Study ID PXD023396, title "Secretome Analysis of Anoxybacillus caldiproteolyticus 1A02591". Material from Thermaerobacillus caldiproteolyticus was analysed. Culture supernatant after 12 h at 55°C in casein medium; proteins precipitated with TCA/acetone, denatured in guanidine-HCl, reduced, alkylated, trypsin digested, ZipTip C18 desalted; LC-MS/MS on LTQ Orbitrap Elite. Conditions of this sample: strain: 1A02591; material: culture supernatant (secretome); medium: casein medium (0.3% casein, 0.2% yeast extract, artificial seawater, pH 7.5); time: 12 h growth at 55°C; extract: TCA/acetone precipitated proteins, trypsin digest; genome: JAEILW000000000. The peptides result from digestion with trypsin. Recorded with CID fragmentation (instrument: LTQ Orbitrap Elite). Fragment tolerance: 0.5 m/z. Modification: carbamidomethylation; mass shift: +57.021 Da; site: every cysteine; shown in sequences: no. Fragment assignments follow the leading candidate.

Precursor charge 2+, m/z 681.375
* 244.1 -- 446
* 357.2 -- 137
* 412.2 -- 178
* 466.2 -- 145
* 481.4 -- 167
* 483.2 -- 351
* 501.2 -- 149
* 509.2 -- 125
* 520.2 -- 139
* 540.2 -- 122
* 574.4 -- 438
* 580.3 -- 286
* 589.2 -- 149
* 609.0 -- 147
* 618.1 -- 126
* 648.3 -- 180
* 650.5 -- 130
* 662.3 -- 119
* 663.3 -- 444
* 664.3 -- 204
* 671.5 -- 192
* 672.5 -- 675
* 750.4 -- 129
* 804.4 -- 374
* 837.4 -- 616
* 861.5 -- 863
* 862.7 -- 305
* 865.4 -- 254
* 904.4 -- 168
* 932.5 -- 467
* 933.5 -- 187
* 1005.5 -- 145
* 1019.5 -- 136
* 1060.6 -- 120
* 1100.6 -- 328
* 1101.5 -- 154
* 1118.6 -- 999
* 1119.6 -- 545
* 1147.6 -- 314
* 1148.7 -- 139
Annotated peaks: 244.1 y2; 357.2 y3; 520.2 y4; 648.3 y5; 804.4 y7; 861.5 y8; 932.5 y9; 1060.6 y11; 1147.6 y12; 574.4 y12²⁺; 501.2 b6; 1005.5 b11; 1118.6 b12; 412.2 b5-H2O; 483.2 b6-H2O; 540.2 b7-H2O; 1100.6 b12-H2O; 672.5 prec-H2O²⁺; 933.5 y9 iso1; 1119.6 b12 iso1; 1148.7 y12 iso1
Suggested sequence: TLSGAAGGVQYIPK [99%]
Chemical formula: C61H100N16O19
Calculated monoisotopic mass: 1360.7351 Da
Share of listed intensity explained: 65%
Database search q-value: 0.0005
Source protein: Purine operon repressor (HNR31_003519, A0A7W0C106)
Protein positions: 61-74